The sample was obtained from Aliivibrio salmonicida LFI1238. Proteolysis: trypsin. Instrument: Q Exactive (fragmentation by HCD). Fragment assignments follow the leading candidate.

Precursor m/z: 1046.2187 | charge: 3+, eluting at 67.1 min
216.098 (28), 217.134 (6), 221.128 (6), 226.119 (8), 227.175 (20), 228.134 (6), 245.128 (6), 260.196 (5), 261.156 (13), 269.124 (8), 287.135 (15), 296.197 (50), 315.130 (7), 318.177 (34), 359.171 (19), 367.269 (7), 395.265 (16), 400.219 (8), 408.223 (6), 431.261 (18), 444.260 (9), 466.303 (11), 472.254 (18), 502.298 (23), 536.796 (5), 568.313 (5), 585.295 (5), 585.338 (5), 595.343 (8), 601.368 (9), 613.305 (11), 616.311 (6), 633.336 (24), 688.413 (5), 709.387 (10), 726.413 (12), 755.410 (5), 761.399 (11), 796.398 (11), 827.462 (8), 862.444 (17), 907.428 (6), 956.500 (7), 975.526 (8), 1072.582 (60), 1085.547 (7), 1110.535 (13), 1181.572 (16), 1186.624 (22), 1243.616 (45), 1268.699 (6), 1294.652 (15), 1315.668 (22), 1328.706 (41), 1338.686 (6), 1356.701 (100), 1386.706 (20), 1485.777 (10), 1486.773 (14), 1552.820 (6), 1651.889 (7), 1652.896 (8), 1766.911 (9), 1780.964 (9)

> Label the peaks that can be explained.
261.156 y(3), 318.177 y(4), 431.261 y(5), 502.298 y(6), 601.368 y(7), 761.399 y(8), 862.444 y(9), 975.526 y(10), 1072.582 y(11), 536.796 y(11)²⁺, 1186.624 y(12), 1315.668 y(13), 1386.706 y(14), 1485.777 y(15), 1780.964 y(18), 726.413 b(6), 827.462 b(7), 956.500 b(8), 1085.547 b(9), 1243.616 b(11), 1356.701 b(12), 1552.820 b(14), 1651.889 b(15), 709.387 b(6)-NH3, 613.305 b(11)-H2O²⁺, 1338.686 b(12)-H2O, 1486.773 b(29)-H2O²⁺, 1328.706 a(12), 228.134 LGG internal, 296.197 PVV internal, 315.130 AEN internal, 395.265 PVVV internal, 466.303 PVVVA internal, 595.343 PVVVAE internal, 1652.896 b(15)+i

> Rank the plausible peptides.
DLDRLLTEETGIPVVVAENPLTC(cam)VALGGGK
Reliability: 0.90
Likely interfering peptide: ILVPFNIIAWQYPQFNK, 2+, precursor 1046.08. Ions: 227.175 b(2), 408.223 y(3), 633.336 y(5), 796.398 y(6), 1110.535 y(8), 1181.572 y(9), 1294.652 y(10)